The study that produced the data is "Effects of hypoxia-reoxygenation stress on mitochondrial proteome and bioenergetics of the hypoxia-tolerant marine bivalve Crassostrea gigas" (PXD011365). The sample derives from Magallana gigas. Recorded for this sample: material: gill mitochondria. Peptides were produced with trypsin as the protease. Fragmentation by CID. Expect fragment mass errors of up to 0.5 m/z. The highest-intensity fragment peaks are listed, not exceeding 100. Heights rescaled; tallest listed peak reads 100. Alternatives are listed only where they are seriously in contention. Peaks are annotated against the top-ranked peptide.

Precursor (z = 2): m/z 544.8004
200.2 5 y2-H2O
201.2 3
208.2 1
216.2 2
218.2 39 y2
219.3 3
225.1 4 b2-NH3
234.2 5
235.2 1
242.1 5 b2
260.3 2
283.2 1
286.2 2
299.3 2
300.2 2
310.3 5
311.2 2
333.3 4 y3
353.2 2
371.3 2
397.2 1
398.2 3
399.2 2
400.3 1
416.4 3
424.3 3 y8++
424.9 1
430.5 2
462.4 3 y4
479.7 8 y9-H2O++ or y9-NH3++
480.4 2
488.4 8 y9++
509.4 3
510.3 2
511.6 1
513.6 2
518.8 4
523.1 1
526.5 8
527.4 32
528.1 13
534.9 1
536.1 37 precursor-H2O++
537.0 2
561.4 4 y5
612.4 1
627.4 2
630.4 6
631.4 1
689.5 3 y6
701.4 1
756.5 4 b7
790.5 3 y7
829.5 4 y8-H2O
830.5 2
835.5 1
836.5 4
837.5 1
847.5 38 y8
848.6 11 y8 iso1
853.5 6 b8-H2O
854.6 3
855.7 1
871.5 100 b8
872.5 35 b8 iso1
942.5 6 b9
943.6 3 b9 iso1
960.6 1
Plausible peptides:
- LQGTKVEDAK 99%
Modified residues: none
Share of listed intensity explained: 70%
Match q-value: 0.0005
Neutral mass: 1087.586 Da